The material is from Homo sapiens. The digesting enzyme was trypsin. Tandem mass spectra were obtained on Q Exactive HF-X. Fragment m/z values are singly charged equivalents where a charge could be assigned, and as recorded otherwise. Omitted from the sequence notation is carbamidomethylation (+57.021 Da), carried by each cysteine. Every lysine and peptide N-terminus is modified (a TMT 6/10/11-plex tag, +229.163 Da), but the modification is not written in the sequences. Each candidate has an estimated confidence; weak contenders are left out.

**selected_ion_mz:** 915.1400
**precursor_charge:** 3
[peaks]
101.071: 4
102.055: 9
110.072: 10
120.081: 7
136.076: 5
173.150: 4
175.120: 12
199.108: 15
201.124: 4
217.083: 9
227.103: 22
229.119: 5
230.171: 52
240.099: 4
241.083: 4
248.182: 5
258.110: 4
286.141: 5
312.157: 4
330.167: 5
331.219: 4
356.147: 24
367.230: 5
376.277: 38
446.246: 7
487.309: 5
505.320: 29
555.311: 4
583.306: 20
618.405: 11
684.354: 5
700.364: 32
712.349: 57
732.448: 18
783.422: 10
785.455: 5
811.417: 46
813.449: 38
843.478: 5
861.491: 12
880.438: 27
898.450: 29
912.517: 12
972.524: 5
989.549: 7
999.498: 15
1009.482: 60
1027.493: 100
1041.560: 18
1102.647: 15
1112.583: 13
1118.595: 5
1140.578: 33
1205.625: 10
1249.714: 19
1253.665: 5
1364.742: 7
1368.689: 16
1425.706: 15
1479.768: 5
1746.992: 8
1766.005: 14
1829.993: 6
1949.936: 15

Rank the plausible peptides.
#1 SEHEVSEIIDGLSEQENLEK | 0.99

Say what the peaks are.
mz,ion
101.071,imm. Q
102.055,imm. E
110.072,imm. H
201.124,int. LS
217.083,int. SE
229.119,int. EV
230.171,tag ion
240.099,int. EQ-H2O
258.110,int. EQ
286.141,int. IDG
312.157,int. SEI-H2O
330.167,int. SEI
376.277,y1
446.246,b2
487.309,y2-H2O
505.320,y2
555.311,a3
583.306,b3
618.405,y3
684.354,a4
712.349,b4
732.448,y4
783.422,a5
811.417,b5
843.478,y5-H2O
861.491,y5
880.438,b6-H2O
898.450,b6
972.524,y6-NH3
989.549,y6
999.498,a7
1009.482,b7-H2O
1027.493,b7
1112.583,a8
1118.595,y7
1140.578,b8
1205.625,y8
1253.665,b9
1368.689,b10
1425.706,b11